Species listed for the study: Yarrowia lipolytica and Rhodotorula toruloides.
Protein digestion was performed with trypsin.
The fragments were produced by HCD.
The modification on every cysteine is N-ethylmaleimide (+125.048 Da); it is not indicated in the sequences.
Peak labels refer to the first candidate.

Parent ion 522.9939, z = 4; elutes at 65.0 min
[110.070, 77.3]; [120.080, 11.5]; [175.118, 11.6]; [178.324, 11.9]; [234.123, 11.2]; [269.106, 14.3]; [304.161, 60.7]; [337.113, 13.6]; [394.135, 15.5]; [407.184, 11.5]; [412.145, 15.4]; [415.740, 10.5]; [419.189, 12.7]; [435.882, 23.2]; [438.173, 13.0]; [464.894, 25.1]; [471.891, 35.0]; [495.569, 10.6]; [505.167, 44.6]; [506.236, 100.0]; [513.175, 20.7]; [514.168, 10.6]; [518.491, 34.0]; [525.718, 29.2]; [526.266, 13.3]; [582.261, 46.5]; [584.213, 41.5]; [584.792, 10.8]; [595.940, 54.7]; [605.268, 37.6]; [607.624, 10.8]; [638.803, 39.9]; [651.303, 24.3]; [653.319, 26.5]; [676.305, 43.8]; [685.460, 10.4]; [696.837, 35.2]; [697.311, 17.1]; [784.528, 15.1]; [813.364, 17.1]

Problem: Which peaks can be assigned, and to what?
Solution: 110.07 (H immonium), 175.12 (y1), 269.11 (b2), 304.16 (y2), 407.18 (y6++), 419.19 (y3), 435.88 (y10+++), 464.89 (y11+++), 471.89 (b12+++), 495.57 (b13+++), 513.18 (b4), 518.49 (parent-H2O++++), 525.72 (b9++), 526.27 (y13+++), 582.26 (b10++), 584.21 (b5), 584.79 (y9++), 595.94 (b15+++), 605.27 (y4), 607.62 (y15+++), 638.80 (b11++), 651.30 (y16+++), 653.32 (y10++), 676.31 (y5), 696.84 (y11++), 813.36 (y6)

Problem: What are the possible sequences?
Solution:
* HMEDALSHELIHAWDER 0.99

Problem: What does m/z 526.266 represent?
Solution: For m/z 526.266, the assignment is y13+++: the last 13 residues (ALSHELIHAWDER), charge 3+.

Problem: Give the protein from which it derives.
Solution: Mitochondrial inner membrane protease ATP23 (AAT19DRAFT_8990, A0A2T0AIU9, Rhodotorula toruloides), residues 150 to 166; the same sequence is also encoded elsewhere (other genes: 3).

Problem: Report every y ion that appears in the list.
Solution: y1, y2, y3, y4, y5, y6, y9, y10, y11, y13, y15 and y16.